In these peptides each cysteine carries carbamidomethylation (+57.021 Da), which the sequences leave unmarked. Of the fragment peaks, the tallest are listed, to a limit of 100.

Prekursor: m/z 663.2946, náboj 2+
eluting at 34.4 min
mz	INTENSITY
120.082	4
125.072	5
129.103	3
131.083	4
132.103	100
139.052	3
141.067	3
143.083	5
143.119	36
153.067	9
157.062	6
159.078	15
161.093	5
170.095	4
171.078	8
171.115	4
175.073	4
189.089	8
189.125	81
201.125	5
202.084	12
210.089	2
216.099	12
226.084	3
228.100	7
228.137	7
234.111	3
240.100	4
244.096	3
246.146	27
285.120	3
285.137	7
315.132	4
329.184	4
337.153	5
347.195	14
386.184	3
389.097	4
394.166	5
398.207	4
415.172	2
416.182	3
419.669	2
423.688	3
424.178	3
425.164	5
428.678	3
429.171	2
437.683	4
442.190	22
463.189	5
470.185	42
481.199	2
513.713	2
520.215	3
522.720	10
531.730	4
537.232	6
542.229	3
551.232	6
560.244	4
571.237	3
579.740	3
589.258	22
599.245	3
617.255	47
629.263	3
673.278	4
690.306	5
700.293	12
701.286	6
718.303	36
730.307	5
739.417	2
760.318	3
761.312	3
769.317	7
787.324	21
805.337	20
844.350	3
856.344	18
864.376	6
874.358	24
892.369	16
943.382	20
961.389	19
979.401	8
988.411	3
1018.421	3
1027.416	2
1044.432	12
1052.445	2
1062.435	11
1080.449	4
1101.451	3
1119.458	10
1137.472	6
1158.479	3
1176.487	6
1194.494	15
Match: SNMHFTSSSTGGL 99%
PTMs: none
Chemical formula: C54H84N16O21S
Monoisotopic mass: 1324.5718 Da
Precursor error: +2.2 ppm
Explained intensity: 71%
Cleavages seen: 10 of 12
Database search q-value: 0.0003
Precursor neutral mass: 1324.575 Da
Stretches of unproven order: S1-N2, M3-H4
Annotated peaks: y1 at 132.103, y2 at 189.125, b5 at 617.255, b4 at 470.185, b6 at 718.303, y3 at 246.146, b8-H2O at 874.358, a5 at 589.258, a4 at 442.190, b7-H2O at 787.324, b7 at 805.337, b9-H2O at 961.389, b8 at 892.369, b12 at 1194.494, int(TG) at 159.078, y4 at 347.195, b6-H2O at 700.293, int(TGG) at 216.099, b2 at 202.084, b10-H2O at 1062.435, b11-H2O at 1119.458, int(TS-H2O) at 171.078, b9 at 979.401, int(TS) at 189.089, y3-H2O at 228.137, int(HF) at 285.137, b11 at 1137.472, int(SS-H2O) at 157.062, b12-H2O at 1176.487, a8 at 864.376, a6 at 690.306, int(TS-CO) at 161.093, b7-H2O 2+ at 394.166, b10 at 1080.449, y4-H2O at 329.184, int(SS) at 175.073, imm F at 120.082, int(TG-CO) at 131.083, y2-H2O at 171.115, b8-H2O 2+ at 437.683, int(TG-H2O) at 141.067, int(HFT) at 386.184, b5-H2O at 599.245, b9-H2O 2+ at 481.199

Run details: Protease for the digest: trypsin. Data were collected with HCD fragmentation on Orbitrap Exploris 480.